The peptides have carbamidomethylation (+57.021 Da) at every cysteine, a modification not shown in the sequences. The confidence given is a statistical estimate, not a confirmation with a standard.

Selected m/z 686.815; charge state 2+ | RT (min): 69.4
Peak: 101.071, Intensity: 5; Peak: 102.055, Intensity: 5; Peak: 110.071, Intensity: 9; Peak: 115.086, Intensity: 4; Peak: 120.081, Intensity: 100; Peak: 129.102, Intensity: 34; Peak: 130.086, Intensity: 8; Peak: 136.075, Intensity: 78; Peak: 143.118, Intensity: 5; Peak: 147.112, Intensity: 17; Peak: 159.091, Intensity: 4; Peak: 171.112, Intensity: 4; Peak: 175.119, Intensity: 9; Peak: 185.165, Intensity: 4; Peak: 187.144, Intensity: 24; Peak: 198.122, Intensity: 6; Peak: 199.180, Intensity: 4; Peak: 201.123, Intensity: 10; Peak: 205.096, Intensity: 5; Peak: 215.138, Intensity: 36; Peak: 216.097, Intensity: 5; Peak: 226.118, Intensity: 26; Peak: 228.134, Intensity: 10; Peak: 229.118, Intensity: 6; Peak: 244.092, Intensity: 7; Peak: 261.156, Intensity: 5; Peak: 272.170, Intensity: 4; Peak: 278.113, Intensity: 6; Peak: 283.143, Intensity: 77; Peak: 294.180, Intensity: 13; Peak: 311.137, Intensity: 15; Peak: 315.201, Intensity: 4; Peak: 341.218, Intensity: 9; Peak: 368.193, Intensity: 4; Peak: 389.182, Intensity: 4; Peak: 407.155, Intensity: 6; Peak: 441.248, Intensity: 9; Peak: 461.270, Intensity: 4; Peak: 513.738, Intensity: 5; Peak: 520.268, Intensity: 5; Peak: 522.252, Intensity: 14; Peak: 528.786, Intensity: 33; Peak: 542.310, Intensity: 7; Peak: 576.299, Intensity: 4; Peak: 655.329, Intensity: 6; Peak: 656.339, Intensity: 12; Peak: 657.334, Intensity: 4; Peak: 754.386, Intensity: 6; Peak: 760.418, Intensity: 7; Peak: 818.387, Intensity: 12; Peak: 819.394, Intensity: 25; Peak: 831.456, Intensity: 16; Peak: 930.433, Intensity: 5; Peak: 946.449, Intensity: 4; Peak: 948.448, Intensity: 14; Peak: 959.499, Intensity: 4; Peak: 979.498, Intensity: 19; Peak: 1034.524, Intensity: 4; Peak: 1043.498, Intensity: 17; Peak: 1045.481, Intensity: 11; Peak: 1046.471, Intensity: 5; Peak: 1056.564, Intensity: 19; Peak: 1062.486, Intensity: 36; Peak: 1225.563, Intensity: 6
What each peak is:
* 147.112 = y1
* 294.180 = y2
* 441.248 = y3
* 656.339 = y5
* 819.394 = y6
* 948.448 = y7
* 1062.486 = y8
* 1225.563 = y9
* 311.137 = b2
* 129.102 = y1-H2O
* 130.086 = y1-NH3
* 930.433 = y7-H2O
* 283.143 = a2
* 216.097 = internal NT
* 244.092 = internal NE
* 278.113 = internal YN
* 407.155 = internal YNE
* 102.055 = imm. E
* 120.081 = imm. F
* 136.075 = imm. Y
Leading candidate: FYNEYNTFFK - firm, 99%
Formula: C68H85N13O18; Theoretical neutral mass: 1371.6136 Da; Cleavages seen: 8 of 9; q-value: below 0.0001; Source protein: Heat shock protein 75 kDa, mitochondrial (A0A7M7Q761); Residues: 445-454; Organism: Nasonia vitripennis; Precursor neutral mass: 1371.615 Da; Stretches of unproven order: N6-T7
Looks chimeric with: FGIPQAAIDSINK [z=2] - b2 205.096, y2 261.156, y4 461.270, y5 576.299, y7 760.418, y8 831.456, y10 1056.564

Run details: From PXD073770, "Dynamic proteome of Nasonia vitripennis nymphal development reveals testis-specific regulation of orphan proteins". organism=Nasonia vitripennis. Cleavage enzyme: trypsin. The data come from Q Exactive HF.